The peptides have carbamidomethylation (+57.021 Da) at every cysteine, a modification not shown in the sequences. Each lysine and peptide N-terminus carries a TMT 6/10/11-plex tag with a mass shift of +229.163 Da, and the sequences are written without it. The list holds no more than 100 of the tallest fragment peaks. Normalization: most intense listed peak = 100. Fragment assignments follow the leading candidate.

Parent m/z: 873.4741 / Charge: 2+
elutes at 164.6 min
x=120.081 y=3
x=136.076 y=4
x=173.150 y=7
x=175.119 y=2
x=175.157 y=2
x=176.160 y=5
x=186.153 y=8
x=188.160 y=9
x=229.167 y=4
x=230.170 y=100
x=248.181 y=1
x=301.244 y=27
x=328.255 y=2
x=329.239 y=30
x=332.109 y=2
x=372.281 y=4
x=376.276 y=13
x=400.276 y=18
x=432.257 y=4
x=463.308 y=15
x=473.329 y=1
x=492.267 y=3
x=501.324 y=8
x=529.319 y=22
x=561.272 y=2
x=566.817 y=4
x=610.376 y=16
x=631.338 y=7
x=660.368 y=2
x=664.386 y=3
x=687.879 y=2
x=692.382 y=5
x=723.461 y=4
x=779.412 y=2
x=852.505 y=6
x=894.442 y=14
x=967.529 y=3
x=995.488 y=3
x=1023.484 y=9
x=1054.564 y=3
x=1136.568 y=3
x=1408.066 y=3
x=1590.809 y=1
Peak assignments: 376.276 -> y1 +K | 463.308 -> y2 +S | 610.376 -> y3 +F | 723.461 -> y4 +I | 852.505 -> y5 +E | 967.529 -> y6 +D | 1054.564 -> y7 +S | 329.239 -> b1 +V | 400.276 -> b2 +A | 529.319 -> b3 +E | 692.382 -> b4 +Y | 779.412 -> b5 +S | 894.442 -> b6 +D | 1023.484 -> b7 +E | 1136.568 -> b8 +I | 301.244 -> a1 | 372.281 -> a2 | 501.324 -> a3 | 664.386 -> a4 | 995.488 -> a7 | 332.109 -> int. SDE | 120.081 -> F immonium | 136.076 -> Y immonium | 230.170 -> tag ion
ID: VAEYSDEIFSK - almost certain
PTMs: only the fixed ones
Bonds covered: 10 of 10
Observed mass: 1744.934 Da

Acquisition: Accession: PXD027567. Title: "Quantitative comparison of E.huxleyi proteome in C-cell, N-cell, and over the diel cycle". The sample is from Emiliania huxleyi. The peptides result from digestion with trypsin. The mass spectrometer used was Q Exactive HF, with HCD as the fragmentation method.